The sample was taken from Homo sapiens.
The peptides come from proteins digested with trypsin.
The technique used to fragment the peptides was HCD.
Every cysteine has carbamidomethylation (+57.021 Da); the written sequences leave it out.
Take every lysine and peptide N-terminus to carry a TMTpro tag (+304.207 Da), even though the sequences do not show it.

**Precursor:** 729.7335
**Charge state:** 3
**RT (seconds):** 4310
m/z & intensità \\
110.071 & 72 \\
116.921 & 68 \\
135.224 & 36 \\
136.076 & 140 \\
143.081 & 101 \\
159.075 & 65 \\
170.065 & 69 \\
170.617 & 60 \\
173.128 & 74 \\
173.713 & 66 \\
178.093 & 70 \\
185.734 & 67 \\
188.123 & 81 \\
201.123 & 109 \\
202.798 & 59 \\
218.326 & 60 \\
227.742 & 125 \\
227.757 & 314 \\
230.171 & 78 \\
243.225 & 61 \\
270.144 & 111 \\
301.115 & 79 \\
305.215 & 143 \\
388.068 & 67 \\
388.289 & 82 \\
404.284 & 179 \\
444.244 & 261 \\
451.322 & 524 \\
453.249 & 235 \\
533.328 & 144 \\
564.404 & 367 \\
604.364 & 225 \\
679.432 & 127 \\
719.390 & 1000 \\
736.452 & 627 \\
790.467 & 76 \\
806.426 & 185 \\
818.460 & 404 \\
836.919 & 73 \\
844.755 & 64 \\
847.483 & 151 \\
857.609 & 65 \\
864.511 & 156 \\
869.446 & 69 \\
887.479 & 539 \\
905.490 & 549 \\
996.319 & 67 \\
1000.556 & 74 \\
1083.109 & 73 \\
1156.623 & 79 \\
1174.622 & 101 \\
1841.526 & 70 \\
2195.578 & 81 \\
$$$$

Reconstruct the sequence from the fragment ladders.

Precursor record: m/z 729.7335 | charge 3+ | neutral mass 2186.179 Da.

y series, read from the C-terminus, starting from water plus a proton (19.018):
y1 451.322: +432.304 = K(+304.21)
y2 564.404: +113.082 = L/I
y3 679.432: +115.028 = D
y4 736.452: +57.020 = G
y5 864.511: +128.059 = Q
What remains between the final y ion and the whole peptide (MH+)? 1322.67 = an unresolved gap

Reading the b ions from the N-terminus, with a proton (1.007) as the start:
b1 404.284: +403.277 = V with the terminal +304.21
b2 533.328: +129.044 = E
b3 604.364: +71.036 = A
b4 719.390: +115.026 = D
b5 818.460: +99.070 = V
b6 905.490: +87.030 = S

Given the precursor mass, the b ion at 905.490 and the y ion at 864.511 break bonds that are 418.19 apart: an unresolved gap

These singly charged ions give only part of the sequence: VEADVS[gap 418.19]QGDLK. Leu and Ile weigh the same, so both are written L.

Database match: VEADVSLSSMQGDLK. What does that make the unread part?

418.19 = LSSM (calculated 418.189)
Its calculated mass is 2186.175 Da, and the precursor gives 2186.179.

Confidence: 0.99
Ion assignments: 173.128 = int(SL-CO) | 201.123 = int(SL) | 301.115 = int(QGD) | 305.215 = intact tag | 404.284 = b(1) | 451.322 = y(1) | 533.328 = b(2) | 564.404 = y(2) | 604.364 = b(3) | 679.432 = y(3) | 719.390 = b(4) | 736.452 = y(4) | 790.467 = a(5) | 818.460 = b(5) | 847.483 = y(5)-NH3 | 864.511 = y(5) | 887.479 = b(6)-H2O | 905.490 = b(6) | 1000.556 = b(7)-H2O | 1174.622 = b(9)-H2O